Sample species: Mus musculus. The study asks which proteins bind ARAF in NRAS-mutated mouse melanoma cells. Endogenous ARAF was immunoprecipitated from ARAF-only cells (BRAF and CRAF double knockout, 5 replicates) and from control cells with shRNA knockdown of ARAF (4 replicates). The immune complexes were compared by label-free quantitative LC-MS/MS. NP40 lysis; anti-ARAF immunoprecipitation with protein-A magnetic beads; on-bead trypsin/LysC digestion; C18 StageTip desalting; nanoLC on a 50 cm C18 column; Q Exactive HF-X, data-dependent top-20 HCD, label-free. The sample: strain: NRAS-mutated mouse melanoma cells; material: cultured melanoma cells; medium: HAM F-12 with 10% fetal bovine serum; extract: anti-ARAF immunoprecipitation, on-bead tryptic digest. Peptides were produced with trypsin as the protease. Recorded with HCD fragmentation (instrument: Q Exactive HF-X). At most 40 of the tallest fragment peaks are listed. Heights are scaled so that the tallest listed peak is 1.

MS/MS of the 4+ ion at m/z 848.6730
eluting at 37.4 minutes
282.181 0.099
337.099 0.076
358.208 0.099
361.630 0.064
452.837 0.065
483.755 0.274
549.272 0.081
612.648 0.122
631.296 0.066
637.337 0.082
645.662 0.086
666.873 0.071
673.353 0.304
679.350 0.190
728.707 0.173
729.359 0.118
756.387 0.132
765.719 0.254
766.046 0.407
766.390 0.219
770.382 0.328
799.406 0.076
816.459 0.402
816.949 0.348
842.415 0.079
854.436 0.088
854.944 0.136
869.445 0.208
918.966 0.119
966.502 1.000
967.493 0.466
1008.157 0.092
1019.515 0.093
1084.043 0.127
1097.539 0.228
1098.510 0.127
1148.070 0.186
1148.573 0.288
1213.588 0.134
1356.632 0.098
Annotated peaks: b3-H2O (282.18), y3 (358.21), y9²⁺ (483.76), y10²⁺ (549.27), b19³⁺ (612.65), b20³⁺ (645.66), b21³⁺ (679.35), b23³⁺ (765.72), y7 (770.38), b18²⁺ (854.44), b18²⁺ 13C (854.94), y8 (869.45), y9 (966.50), b22²⁺ (1084.04), y10 (1097.54), b23²⁺ (1148.07), b23²⁺ 13C (1148.57), b24²⁺ (1213.59), y12 (1356.63)
Ranking:
#1 VSLASPNRGPPGAHGTAHQVTMQMPVSTSHPNK (prob. 0.90)
Modified residues: none
Precursor mass error: -1.3 ppm
Matched intensity: 53%
Bonds covered: 10 of 32
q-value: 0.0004
From protein: Uncharacterized protein KIAA1958 homolog (Q8C4P0)
Residues: 287-319
Neutral mass: 3390.663 Da
Order not fixed by the main ion series: V1-H18, S27-H30, P31-K33